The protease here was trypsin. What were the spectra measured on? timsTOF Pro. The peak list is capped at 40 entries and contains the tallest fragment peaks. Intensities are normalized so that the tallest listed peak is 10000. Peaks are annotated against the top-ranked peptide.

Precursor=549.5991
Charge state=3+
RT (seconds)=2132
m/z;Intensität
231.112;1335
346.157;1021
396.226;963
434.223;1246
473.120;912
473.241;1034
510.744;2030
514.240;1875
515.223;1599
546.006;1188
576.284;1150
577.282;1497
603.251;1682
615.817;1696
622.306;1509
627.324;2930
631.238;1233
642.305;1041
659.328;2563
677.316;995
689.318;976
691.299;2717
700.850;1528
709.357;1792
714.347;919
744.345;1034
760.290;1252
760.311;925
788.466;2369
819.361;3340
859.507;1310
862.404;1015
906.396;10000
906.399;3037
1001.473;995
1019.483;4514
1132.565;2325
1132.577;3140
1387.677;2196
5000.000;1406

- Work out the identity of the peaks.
  231.112 [a2]; 346.157 [y5^2]; 515.223 [b5]; 576.284 [y4]; 622.306 [y10-NH3^2]; 659.328 [y11^2]; 677.316 [b12-H2O^2]; 691.299 [y5]; 819.361 [y6]; 906.396 [y7]; 1001.473 [y8-H2O]; 1019.483 [y8]; 1132.565 [y9]

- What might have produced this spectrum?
  1. (pyro)-QFAGQLISQDHYEK (99%)